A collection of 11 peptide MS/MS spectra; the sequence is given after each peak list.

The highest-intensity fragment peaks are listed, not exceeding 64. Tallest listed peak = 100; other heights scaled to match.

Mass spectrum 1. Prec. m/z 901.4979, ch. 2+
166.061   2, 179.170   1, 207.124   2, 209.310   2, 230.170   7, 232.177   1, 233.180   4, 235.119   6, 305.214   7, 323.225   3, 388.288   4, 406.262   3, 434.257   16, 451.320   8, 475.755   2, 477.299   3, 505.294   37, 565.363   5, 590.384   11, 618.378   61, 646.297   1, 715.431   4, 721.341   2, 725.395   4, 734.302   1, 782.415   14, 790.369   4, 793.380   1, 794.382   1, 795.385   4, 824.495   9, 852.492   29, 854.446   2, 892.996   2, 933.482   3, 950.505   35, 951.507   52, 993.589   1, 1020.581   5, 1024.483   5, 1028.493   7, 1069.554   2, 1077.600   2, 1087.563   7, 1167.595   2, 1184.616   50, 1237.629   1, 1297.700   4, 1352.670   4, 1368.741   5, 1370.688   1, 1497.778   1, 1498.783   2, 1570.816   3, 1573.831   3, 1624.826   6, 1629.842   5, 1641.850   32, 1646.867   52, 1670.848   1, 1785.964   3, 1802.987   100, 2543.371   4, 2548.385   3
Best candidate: [+304.2071]-EALPHPAGC[+57.0215]NK[+304.2071]
Reliability: 99%
Runners-up: none close
Precursor mass error: +0.6 ppm; Bonds covered: 9 of 10; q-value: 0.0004; Organism: Python bivittatus; Neutral mass: 1800.981 Da; Stretches of unproven order: P6-A7
Interpreted peaks:
internal PH-CO 207.124
internal PH 235.119
tag ion 305.214
a1 406.262
b1 434.257
y1 451.320
y6++ 475.755
a2 477.299
b2 505.294
y2 565.363
a3 590.384
b3 618.378
b4 715.431
y3 725.395
y4 782.415
a5 824.495
b5 852.492
y6-NH3 933.482
y6 950.505
b7 1020.581
b8 1077.600
y7 1087.563
y8-NH3 1167.595
y8 1184.616
b9 1237.629
y9 1297.700
y10 1368.741

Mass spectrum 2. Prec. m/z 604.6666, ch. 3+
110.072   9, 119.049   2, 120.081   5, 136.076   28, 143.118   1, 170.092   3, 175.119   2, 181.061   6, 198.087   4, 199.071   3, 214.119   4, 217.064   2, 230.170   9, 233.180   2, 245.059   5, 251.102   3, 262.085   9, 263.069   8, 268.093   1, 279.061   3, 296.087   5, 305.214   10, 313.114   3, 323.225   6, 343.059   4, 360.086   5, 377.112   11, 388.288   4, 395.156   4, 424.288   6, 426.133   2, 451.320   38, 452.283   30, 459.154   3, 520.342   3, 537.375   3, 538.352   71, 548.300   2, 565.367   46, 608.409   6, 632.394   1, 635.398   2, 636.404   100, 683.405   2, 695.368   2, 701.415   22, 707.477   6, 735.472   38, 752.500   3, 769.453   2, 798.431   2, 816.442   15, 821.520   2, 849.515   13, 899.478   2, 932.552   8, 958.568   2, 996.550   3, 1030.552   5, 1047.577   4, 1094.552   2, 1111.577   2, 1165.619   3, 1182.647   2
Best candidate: [+304.2071]-FLAVNM[+15.9949]DYSK[+304.2071]
Reliability: 99%
Runners-up: none close
Precursor mass error: -0.3 ppm; Bonds covered: 9 of 9; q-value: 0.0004; Organism: Python bivittatus; Neutral mass: 1810.978 Da; Stretches of unproven order: none
Interpreted peaks:
imm(F) 120.081
imm(Y) 136.076
internal VN 214.119
internal YS 251.102
internal NM[+15.9949] 262.085
internal M[+15.9949]D 263.069
tag ion 305.214
internal NM[+15.9949]D 377.112
a1 424.288
internal M[+15.9949]DY 426.133
y1 451.320
b1 452.283
y2-H2O 520.342
a2 537.375
y2 538.352
b2 565.367
a3 608.409
b3 636.404
y3-H2O 683.405
y3 701.415
a4 707.477
b4 735.472
y4-H2O 798.431
y4 816.442
a5 821.520
b5 849.515
y5-CH4SO 899.478
b6-CH4SO 932.552
b6 996.550
b7-CH4SO 1047.577
b7-NH3 1094.552
b7 1111.577

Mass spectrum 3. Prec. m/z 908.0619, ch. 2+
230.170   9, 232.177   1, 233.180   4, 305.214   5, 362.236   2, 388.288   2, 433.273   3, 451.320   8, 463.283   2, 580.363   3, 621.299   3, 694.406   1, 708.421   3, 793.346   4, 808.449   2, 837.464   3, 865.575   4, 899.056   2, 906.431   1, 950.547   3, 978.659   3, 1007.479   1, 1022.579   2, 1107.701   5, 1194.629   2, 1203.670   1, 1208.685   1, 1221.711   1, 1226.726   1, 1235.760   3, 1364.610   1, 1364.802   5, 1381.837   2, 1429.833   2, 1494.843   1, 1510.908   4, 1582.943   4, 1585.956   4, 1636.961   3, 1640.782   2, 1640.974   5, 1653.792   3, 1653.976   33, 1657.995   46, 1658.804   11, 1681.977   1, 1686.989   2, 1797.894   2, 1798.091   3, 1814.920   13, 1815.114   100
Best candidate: [+304.2071]-QK[+304.2071]LEQEK[+304.2071]
Reliability: 90%
Runners-up: none close
Precursor mass error: +0.5 ppm; Bonds covered: 6 of 6; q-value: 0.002; Organism: Python bivittatus; Neutral mass: 1814.109 Da; Stretches of unproven order: none
Interpreted peaks:
tag ion 305.214
b1 433.273
y1 451.320
y2 580.363
y3 708.421
y4 837.464
b2 865.575
precursor-H2O++ 899.056
y5 950.547
b3 978.659
b4 1107.701
b5 1235.760
b6 1364.802
precursor 1815.114

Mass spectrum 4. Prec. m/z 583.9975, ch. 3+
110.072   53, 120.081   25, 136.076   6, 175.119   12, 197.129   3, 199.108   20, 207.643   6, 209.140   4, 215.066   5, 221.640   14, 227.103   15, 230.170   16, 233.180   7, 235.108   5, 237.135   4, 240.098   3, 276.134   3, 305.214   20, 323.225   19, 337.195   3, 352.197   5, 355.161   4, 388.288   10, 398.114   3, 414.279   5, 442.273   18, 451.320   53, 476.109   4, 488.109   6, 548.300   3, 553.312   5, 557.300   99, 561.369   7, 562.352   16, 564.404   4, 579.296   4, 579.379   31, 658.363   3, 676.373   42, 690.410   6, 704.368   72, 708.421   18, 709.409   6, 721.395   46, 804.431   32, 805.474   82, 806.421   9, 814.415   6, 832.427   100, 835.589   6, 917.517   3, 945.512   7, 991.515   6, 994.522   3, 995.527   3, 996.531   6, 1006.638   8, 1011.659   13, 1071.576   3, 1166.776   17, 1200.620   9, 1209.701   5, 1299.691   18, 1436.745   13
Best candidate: [+304.2071]-HDFQIPEQK[+304.2071]
Reliability: 99%
Runners-up: none close
Precursor mass error: +0.0 ppm; Bonds covered: 8 of 8; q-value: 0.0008; Organism: Python bivittatus; Neutral mass: 1748.971 Da; Stretches of unproven order: none
Interpreted peaks:
imm(H) 110.072
imm(F) 120.081
internal PE-CO 199.108
b1++ 221.640
internal PE 227.103
internal FQ 276.134
tag ion 305.214
internal PEQ 355.161
a1 414.279
b1 442.273
y1 451.320
b2 557.300
y2-H2O 561.369
y2-NH3 562.352
y2 579.379
a3 676.373
y3-H2O 690.410
b3 704.368
y3 708.421
a4 804.431
y4 805.474
b4-H2O 814.415
b4 832.427
a5 917.517
b5 945.512

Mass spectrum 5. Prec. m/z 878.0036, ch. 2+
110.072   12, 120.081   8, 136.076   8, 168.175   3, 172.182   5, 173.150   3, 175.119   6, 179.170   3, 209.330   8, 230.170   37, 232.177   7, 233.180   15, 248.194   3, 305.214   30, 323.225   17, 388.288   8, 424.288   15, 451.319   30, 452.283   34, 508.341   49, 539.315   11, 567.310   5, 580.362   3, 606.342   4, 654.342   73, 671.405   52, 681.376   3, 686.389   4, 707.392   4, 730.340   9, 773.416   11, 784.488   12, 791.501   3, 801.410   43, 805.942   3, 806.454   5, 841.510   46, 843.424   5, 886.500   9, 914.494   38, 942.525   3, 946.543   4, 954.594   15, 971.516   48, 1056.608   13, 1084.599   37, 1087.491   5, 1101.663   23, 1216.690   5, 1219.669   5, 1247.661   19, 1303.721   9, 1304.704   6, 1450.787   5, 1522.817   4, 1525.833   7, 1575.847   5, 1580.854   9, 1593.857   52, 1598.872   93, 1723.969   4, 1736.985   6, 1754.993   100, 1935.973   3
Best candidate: [+304.2071]-FSDFLGLYGK[+304.2071]
Reliability: 99%
Runners-up: none close
Precursor mass error: +1.5 ppm; Bonds covered: 9 of 9; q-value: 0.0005; Organism: Python bivittatus; Neutral mass: 1753.993 Da; Stretches of unproven order: none
Interpreted peaks:
imm(F) 120.081
imm(Y) 136.076
tag ion 305.214
a1 424.288
y1 451.319
b1 452.283
y2 508.341
b2 539.315
b3 654.342
y3 671.405
a4 773.416
y4 784.488
b4 801.410
y5 841.510
a5 886.500
b5 914.494
y6 954.594
b6 971.516
a7 1056.608
b7 1084.599
y7 1101.663
y8 1216.690
a8 1219.669
b8 1247.661
y9 1303.721
precursor 1754.993

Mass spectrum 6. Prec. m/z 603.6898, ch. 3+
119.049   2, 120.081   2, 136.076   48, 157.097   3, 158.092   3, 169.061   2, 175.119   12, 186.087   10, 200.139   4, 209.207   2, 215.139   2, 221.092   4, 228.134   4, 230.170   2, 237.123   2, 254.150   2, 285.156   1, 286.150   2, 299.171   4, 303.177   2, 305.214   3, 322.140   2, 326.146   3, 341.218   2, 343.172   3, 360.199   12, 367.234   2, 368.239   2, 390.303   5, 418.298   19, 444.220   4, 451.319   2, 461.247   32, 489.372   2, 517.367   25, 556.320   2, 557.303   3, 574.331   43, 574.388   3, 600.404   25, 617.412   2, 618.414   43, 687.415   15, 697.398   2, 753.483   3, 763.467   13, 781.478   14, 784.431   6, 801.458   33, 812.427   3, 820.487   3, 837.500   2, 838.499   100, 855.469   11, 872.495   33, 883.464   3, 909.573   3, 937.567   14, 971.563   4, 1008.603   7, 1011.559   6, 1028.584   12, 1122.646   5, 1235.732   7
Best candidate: [+304.2071]-LVTYGVANLLTGQR
Reliability: 99%
Runners-up: none close
Precursor mass error: -0.3 ppm; Bonds covered: 13 of 13; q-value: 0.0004; Organism: Python bivittatus; Neutral mass: 1808.048 Da; Stretches of unproven order: none
Interpreted peaks:
imm(Y) 136.076
internal GV 157.097
y1-NH3 158.092
y1 175.119
internal AN 186.087
internal NL-CO 200.139
internal LT 215.139
internal YG 221.092
internal NL 228.134
internal VAN 285.156
y2-NH3 286.150
internal ANL 299.171
y2 303.177
tag ion 305.214
internal TYG 322.140
internal NLL 341.218
y3-NH3 343.172
y3 360.199
a1 390.303
b1 418.298
y4-NH3 444.220
y4 461.247
a2 489.372
b2 517.367
y5-H2O 556.320
y5-NH3 557.303
y5 574.331
b3-H2O 600.404
b3 618.414
y6 687.415
a4 753.483
b4-H2O 763.467
b4 781.478
y7-NH3 784.431
y7 801.458
b5-H2O 820.487
b5 838.499
y8-NH3 855.469
y8 872.495
a6 909.573
b6 937.567
y9 971.563
b7 1008.603
y10-NH3 1011.559
y10 1028.584
b8 1122.646
b9 1235.732

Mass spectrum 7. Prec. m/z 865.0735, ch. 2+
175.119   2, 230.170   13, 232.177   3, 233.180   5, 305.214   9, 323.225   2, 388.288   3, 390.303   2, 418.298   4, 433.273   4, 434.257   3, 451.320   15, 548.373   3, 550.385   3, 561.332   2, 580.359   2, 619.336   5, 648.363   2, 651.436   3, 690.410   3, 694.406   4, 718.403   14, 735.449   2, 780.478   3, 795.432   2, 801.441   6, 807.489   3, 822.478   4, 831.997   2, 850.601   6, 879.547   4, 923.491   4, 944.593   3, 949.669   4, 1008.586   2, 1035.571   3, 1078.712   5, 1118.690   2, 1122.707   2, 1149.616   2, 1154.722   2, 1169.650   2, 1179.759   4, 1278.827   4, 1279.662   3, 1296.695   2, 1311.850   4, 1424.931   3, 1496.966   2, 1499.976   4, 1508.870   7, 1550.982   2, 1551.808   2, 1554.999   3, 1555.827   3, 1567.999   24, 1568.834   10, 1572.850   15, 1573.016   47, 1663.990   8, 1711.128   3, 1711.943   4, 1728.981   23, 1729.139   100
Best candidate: [+304.2071]-LK[+304.2071]VETVK[+304.2071]
Reliability: 90%
Runners-up: none close
Precursor mass error: -0.4 ppm; Bonds covered: 6 of 6; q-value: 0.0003; Organism: Python bivittatus; Neutral mass: 1728.132 Da; Stretches of unproven order: none
Interpreted peaks:
tag ion 305.214
a1 390.303
b1 418.298
y1 451.320
y2 550.385
y3 651.436
y4 780.478
b2 850.601
y5 879.547
b3 949.669
b4 1078.712
b5 1179.759
b6 1278.827
y6 1311.850
precursor 1729.139

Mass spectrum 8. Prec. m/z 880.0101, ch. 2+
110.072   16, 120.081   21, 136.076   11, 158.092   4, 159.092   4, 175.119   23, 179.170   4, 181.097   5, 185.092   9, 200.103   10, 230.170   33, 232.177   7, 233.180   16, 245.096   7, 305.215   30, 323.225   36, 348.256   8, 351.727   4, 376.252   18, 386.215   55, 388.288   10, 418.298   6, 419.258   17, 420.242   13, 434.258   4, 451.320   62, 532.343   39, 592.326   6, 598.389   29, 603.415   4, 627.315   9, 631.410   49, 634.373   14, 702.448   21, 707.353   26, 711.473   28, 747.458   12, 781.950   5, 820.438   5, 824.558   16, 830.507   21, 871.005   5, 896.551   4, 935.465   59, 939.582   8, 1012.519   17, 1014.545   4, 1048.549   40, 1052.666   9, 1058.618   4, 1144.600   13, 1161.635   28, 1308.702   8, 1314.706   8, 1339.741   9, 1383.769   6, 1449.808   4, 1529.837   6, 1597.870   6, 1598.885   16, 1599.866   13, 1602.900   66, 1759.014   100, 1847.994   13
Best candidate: [+304.2071]-ASEDLDILFK[+304.2071]
Reliability: 99%
Runners-up: none close
Precursor mass error: -0.2 ppm; Bonds covered: 8 of 9; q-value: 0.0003; Organism: Python bivittatus; Neutral mass: 1758.006 Da; Stretches of unproven order: S2-E3
Interpreted peaks:
imm(F) 120.081
tag ion 305.215
a1 348.256
b1 376.252
y1 451.320
b3 592.326
y2 598.389
b4 707.353
y3 711.473
b5 820.438
y4 824.558
precursor-H2O++ 871.005
b6 935.465
y5 939.582
b7 1048.549
y6 1052.666
b8 1161.635
b9 1308.702
y9 1383.769
precursor 1759.014

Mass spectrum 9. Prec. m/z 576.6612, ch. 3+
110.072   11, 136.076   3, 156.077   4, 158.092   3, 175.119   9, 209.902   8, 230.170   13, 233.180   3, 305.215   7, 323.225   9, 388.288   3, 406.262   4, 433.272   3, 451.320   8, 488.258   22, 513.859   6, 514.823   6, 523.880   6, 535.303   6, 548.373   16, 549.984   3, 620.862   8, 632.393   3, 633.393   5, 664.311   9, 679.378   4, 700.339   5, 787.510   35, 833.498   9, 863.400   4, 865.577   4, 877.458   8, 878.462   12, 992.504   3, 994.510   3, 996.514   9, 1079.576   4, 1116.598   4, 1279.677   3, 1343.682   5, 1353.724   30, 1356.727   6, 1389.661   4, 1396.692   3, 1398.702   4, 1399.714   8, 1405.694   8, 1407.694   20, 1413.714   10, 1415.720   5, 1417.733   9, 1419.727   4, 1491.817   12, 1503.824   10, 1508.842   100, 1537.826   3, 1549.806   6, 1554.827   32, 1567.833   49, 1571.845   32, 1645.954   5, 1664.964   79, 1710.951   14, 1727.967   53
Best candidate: [+304.2071]-QK[+304.2071]YPDQQGR
Reliability: 90%
Runners-up: none close
Precursor mass error: +0.4 ppm; Bonds covered: 5 of 8; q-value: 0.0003; Organism: Python bivittatus; Neutral mass: 1726.962 Da; Stretches of unproven order: P4-D5, Q6-G8
Interpreted peaks:
imm(Y) 136.076
y1-NH3 158.092
y1 175.119
tag ion 305.215
b1 433.272
y4 488.258
b3++ 514.823
b5++ 620.862
y6 700.339
y7 863.400
b2 865.577
precursor 1727.967

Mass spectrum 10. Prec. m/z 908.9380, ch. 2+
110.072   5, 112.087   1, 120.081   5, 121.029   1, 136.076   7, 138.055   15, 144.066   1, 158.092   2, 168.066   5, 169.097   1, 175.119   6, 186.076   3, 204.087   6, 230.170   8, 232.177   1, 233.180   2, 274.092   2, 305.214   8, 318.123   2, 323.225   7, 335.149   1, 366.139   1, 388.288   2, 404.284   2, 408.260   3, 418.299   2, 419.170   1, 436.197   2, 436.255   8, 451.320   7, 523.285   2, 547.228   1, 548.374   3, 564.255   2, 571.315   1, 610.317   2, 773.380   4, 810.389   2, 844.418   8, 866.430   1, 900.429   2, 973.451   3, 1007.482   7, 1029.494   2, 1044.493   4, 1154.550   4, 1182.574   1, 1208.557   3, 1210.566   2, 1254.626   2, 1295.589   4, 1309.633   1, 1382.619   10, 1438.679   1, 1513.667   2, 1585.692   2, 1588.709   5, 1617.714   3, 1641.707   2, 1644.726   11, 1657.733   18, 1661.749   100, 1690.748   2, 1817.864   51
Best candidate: [+304.2071]-MSSYAYFVQTC[+57.0215]R
Reliability: 99%
Runners-up: none close
Precursor mass error: +0.3 ppm; Bonds covered: 11 of 11; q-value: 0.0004; Neutral mass: 1815.861 Da; Stretches of unproven order: none
Interpreted peaks:
imm(R-NH3) 112.087
imm(F) 120.081
imm(Y) 136.076
y1-NH3 158.092
y1 175.119
tag ion 305.214
y2-NH3 318.123
y2 335.149
a1 408.260
y3-NH3 419.170
y3 436.197
b1 436.255
b2 523.285
y4-NH3 547.228
y4 564.255
b3 610.317
b4 773.380
y6 810.389
b5 844.418
precursor-NH3++ 900.429
y7 973.451
b6 1007.482
y8 1044.493
b7 1154.550

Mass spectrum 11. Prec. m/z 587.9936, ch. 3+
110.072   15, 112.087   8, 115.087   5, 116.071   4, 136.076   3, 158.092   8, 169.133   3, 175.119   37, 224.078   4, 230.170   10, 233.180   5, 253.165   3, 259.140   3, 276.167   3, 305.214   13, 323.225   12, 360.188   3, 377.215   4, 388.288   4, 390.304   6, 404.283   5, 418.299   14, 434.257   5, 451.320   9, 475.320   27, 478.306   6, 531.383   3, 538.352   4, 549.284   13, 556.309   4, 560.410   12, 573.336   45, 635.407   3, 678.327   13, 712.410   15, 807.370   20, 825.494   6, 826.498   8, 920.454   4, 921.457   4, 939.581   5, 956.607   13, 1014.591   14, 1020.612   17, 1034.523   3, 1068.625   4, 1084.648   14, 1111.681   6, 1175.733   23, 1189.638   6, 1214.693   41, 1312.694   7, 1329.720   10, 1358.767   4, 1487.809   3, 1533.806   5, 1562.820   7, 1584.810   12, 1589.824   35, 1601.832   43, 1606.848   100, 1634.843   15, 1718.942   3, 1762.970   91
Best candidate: [+304.2071]-EDEELLRPVTTR
Reliability: 99%
Runners-up: none close
Precursor mass error: -0.2 ppm; Bonds covered: 9 of 11; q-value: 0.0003; Organism: Python bivittatus; Neutral mass: 1760.959 Da; Stretches of unproven order: L6-R7, P8-V9
Interpreted peaks:
imm(R-NH3) 112.087
y1-NH3 158.092
y1 175.119
y2-NH3 259.140
y2 276.167
tag ion 305.214
y3-NH3 360.188
y3 377.215
b1 434.257
y8++ 478.306
b2 549.284
y5-NH3 556.309
y5 573.336
b3 678.327
y6-NH3 712.410
b4 807.370
y7-NH3 825.494
b5 920.454
y9 1084.648
b7 1189.638

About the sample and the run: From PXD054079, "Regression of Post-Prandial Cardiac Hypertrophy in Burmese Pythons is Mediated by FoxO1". In terms of species, the sample is from Python bivittatus. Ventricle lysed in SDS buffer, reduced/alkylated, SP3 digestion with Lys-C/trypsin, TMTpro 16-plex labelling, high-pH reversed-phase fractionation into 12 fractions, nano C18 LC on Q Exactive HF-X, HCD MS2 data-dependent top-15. The digestion used trypsin. Which instrument? Q Exactive HF-X. Fragments with a clear isotope pattern were recalculated as singly charged ions.